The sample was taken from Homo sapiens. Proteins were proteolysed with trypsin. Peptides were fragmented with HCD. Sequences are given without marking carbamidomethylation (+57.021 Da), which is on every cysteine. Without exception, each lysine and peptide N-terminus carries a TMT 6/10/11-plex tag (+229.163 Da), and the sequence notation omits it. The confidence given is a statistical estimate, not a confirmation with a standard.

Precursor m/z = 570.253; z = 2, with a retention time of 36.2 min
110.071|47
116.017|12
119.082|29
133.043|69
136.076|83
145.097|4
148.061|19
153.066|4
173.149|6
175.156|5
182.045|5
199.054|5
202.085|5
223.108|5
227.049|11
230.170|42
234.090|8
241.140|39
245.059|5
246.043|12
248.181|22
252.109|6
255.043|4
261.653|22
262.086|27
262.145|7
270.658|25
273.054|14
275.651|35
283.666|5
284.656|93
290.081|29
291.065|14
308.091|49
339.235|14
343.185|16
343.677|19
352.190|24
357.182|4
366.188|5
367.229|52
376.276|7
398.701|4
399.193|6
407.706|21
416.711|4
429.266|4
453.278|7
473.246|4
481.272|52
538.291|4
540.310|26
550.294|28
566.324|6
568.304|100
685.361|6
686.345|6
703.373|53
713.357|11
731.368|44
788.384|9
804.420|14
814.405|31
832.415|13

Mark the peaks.
imm. H at 110.071, imm. C(cam) at 133.043, imm. Y at 136.076, y1+ at 148.061, cleaved tag at 230.170, internal TC-CO at 234.090, internal TC at 262.086, y2-H2O+ at 290.081, y2+ at 308.091, a1+ at 339.235, b4-H2O++ at 357.182, b4++ at 366.188, b1+ at 367.229, b5-H2O++ at 407.706, b5++ at 416.711, a2+ at 453.278, b2+ at 481.272, a3+ at 540.310, b3-H2O+ at 550.294, b3+ at 568.304, a4+ at 703.373, b4-H2O+ at 713.357, b4+ at 731.368, a5+ at 804.420, b5-H2O+ at 814.405, b5+ at 832.415

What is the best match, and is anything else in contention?
1. HNSYTCE, very high, 99%

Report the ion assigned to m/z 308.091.
The signal at m/z 308.091 is annotated y2+: the last 2 residues (CE), charge 1+.

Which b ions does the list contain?
b1, b2, b3, b4 and b5.

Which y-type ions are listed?
y1 and y2.

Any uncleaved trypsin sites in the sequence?
Zero missed sites.